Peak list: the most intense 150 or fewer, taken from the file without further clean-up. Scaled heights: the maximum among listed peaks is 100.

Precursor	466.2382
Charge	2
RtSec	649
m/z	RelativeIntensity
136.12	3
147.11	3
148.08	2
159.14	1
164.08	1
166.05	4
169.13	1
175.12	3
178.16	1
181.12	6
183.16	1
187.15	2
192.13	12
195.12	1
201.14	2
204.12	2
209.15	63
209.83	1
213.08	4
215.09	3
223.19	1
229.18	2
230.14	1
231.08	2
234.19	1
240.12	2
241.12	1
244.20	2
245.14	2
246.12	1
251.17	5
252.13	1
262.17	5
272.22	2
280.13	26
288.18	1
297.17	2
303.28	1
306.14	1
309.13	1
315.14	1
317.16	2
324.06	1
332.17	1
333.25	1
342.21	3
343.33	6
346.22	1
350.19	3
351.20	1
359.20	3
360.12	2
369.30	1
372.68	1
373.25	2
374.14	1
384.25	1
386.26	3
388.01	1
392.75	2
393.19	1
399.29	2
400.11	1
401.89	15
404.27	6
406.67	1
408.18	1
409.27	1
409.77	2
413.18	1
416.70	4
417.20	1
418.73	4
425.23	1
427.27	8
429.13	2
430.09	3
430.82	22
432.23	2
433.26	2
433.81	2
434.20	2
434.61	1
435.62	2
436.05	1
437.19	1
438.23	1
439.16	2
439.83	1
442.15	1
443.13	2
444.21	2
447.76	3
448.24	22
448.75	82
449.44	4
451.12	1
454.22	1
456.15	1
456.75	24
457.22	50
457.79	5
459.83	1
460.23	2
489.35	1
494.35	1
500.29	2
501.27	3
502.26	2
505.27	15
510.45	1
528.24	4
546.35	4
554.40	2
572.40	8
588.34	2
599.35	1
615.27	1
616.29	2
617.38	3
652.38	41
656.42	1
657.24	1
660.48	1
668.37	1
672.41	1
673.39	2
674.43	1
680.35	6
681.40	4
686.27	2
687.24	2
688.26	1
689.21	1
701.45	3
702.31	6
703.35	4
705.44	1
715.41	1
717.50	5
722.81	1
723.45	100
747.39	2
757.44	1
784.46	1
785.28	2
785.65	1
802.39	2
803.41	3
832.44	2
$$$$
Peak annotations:
mz,ion
723.45,y7
209.15,b2
457.22,precursor-H2O^2
652.38,y6
280.13,b3
430.82,y8^2
505.27,y5
192.13,b2-NH3
427.27,b4
404.27,y4
181.12,a2
262.17,b3-H2O
528.24,b5
175.12,y1
386.26,y4-H2O
399.29,a4
500.29,a5
229.18,y2-NH3
Possible identities:
1) AHAFTSAAR (0.99)
Precursor mass error: -5.7 ppm
Explained intensity: 49%
From protein: Large ribosomal subunit protein uL15/eL18 domain-containing protein (AB1Y20_007127, A0AB34J2S0)
Taxon: Prymnesium parvum
Measured neutral mass: 930.462 Da
Order not shown by the fragments: S6-A8

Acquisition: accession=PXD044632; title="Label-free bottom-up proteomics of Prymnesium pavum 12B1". The sample was obtained from Prymnesium parvum. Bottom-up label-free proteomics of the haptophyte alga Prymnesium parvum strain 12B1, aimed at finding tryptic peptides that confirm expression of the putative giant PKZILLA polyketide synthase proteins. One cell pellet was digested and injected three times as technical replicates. The sample: strain: 12B1; material: lyophilized cell pellet; extract: tryptic peptides (urea/SDS lysate). Enzyme used for proteolysis: trypsin. Instrument and fragmentation method: Orbitrap Fusion, CID. Fragment tolerance: 0.5 m/z.